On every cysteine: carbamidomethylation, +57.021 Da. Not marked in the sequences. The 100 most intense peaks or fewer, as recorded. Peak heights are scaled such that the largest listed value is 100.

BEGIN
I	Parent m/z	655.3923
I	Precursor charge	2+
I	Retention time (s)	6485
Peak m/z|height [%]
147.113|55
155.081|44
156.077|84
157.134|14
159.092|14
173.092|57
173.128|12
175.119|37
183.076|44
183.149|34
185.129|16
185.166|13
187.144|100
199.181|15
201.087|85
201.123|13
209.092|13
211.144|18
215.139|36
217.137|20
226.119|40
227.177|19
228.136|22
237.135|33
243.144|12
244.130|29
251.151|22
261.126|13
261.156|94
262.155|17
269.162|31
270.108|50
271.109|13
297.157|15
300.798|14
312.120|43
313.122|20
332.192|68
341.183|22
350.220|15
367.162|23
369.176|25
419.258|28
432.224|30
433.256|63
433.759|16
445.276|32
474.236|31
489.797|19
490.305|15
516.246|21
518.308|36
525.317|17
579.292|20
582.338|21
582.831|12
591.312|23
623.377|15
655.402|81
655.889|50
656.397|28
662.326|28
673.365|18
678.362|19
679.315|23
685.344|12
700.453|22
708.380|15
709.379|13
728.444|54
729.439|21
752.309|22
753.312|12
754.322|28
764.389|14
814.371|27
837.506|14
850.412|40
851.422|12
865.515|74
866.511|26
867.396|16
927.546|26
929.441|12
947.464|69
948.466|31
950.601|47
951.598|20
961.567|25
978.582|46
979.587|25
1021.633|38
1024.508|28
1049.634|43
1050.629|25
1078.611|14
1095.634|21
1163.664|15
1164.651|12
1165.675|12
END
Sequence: TIFRPLHLANK
Probability correct: 0.99
Molecular formula: C61H100N18O14
Calculated monoisotopic mass: 1308.7666 Da
Precursor error: +2.6 ppm
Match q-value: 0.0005
Source protein: Protein disulfide-isomerase A3 (Pdia3, P11598)
Residues: 204-214
Species: Rattus norvegicus
Residues the ladder does not order: T1-I2, F3-R4, P5-L6
Peaks accounted for: y1 = 147.113, a2 = 187.144, b2 = 215.139, y2-H2O = 243.144, y2-NH3 = 244.130, y2 = 261.156, y3 = 332.192, b7^2+ = 433.256, b7^2+ isotope = 433.759, y4 = 445.276, b8^2+ = 489.797, b4 = 518.308, b9^2+ = 525.317, y5 = 582.338, a6 = 700.453, b6 = 728.444, b8-NH3 = 961.567, b8 = 978.582, b8 isotope = 979.587, a9 = 1021.633, b9 = 1049.634, b9 isotope = 1050.629, y9-NH3 = 1078.611, y9 = 1095.634, b10 = 1163.664

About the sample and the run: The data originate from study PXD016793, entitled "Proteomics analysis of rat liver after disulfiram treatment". Organism(s): Rattus norvegicus. Conditions of this sample: strain: Sprague-Dawley; material: liver; treatment: disulfiram; dose: 100 mg/kg body weight; medium: standard diet; time: 12 weeks. Proteins were proteolysed with trypsin. Tandem mass spectra were obtained on Q Exactive by means of HCD fragmentation.